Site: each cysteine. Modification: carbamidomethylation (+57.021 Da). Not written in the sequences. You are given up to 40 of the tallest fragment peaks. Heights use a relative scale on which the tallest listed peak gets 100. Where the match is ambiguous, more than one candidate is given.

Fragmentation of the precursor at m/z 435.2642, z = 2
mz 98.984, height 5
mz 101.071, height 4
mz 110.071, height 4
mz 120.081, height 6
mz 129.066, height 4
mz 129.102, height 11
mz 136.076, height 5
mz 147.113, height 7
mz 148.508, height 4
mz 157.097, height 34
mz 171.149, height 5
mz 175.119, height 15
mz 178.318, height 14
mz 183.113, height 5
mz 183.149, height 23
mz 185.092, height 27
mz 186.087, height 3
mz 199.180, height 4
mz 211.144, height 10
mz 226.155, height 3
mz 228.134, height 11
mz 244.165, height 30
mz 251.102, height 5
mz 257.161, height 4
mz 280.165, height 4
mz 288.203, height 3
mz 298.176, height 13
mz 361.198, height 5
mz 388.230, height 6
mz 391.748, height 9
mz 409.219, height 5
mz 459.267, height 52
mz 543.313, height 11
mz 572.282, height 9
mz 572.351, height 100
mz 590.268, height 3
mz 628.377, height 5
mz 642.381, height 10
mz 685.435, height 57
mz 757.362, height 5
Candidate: SPILANVR (prob. 0.99)
Modifications: none | Monoisotopic mass: 868.5131 Da | Explained intensity: 66% | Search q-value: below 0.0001 | Neutral mass: 868.514 Da | Residues whose order the peaks leave open: N6-V7
Assigned peaks:
  572.351 y5
  685.435 y6
  459.267 y4
  157.097 a2
  185.092 b2
  183.149 internal PI-CO
  175.119 y1
  298.176 b3
  211.144 internal PI
  391.748 y7++
  388.230 y3
  280.165 b3-H2O
  257.161 y2-NH3
  186.087 internal AN

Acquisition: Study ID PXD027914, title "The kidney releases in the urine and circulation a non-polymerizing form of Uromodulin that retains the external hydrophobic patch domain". Sample details: organism: Homo sapiens; method: Orbitrap Fusion Lumos, trypsin digest, EThcD. The enzyme used for digestion was trypsin. Which fragmentation method? HCD.